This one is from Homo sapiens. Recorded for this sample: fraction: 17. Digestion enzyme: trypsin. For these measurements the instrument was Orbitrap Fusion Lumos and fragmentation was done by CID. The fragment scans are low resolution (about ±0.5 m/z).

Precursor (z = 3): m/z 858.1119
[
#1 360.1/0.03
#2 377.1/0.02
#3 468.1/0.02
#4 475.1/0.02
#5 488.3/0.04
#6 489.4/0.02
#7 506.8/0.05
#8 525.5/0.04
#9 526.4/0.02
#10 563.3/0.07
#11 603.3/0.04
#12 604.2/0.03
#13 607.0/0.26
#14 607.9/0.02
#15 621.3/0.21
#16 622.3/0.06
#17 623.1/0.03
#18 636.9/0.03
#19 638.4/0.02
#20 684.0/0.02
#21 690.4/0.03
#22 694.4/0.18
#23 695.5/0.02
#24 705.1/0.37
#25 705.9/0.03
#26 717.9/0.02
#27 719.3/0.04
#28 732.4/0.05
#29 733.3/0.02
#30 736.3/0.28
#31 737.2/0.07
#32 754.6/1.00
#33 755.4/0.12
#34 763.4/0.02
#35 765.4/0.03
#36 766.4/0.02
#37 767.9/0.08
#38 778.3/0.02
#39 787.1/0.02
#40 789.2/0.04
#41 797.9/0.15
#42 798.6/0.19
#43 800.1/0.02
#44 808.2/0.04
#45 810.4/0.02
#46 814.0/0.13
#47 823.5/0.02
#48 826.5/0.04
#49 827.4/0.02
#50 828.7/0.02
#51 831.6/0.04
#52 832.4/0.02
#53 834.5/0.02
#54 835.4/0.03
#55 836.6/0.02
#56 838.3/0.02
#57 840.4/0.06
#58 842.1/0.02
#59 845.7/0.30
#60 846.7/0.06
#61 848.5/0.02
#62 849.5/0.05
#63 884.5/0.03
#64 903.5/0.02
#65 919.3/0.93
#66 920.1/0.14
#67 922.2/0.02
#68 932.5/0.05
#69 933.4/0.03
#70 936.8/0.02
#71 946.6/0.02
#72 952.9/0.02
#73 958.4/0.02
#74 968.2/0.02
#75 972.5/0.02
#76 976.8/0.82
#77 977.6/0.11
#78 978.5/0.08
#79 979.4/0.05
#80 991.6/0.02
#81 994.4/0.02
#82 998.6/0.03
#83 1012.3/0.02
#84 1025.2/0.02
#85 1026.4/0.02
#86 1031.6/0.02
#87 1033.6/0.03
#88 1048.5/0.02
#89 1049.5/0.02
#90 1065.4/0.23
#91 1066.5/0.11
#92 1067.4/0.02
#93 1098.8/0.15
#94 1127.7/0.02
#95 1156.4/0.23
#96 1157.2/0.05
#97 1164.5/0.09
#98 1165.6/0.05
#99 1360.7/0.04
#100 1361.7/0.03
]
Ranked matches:
1) (tmt)-SFIK(tmt)DYPVVSIEDPFDQD	99%
Modified residues: a TMT 6/10/11-plex tag on the N-terminus and a TMT 6/10/11-plex tag on K4
Chemical formula: C113[13C]8H180N22[15N]2O37
Cleavages seen: 9 of 17
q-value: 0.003
Source protein: Alpha-enolase (ENO1, P06733)
Stretches of unproven order: S1-I3, K4-Y6, P7-V8, I11-E12, P14-F15, Q17-D18
Peak annotations:
- 621.3: y5+
- 736.3: y6+
- 1065.4: y9+
- 1164.5: y10+
- 1360.7: y12+
- 998.6: y15++
- 607.0: b6++
- 705.1: b8++
- 754.6: b9++
- 797.9: b10++
- 919.3: b12++
- 976.8: b13++
- 1098.8: b15++
- 1156.4: b16++
- 360.1: y3-NH3+
- 603.3: y5-H2O+
- 1031.6: b5-H2O+
- 845.7: b11-H2O++
- 622.3: y5+ 13C
- 737.2: y6+ 13C
- 1066.5: y9+ 13C
- 1165.6: y10+ 13C
- 1361.7: y12+ 13C